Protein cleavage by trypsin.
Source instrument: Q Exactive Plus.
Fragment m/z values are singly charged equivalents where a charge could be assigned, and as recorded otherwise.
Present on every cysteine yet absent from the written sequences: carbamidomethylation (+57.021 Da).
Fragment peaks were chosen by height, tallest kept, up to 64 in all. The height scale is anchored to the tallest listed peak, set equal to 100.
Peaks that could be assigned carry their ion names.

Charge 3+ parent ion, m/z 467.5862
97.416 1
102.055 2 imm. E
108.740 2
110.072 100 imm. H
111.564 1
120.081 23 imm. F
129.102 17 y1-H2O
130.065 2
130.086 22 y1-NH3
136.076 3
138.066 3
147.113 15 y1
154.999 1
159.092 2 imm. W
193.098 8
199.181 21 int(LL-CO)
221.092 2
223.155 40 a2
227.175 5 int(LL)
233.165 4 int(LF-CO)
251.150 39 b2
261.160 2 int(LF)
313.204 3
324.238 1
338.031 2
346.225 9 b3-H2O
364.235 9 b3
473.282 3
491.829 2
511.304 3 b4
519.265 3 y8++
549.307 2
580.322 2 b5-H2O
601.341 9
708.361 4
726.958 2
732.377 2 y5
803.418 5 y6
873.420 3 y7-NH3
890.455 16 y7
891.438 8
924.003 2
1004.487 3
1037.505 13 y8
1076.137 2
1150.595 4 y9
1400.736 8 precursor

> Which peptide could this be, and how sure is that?
* HLLFSANRWEK - 99%

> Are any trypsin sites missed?
Yes: after R8 (1 in all).

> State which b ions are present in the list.
b2, b3 and b4.

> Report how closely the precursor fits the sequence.
That is an error of +0.5 ppm, since the calculated m/z is 467.5860.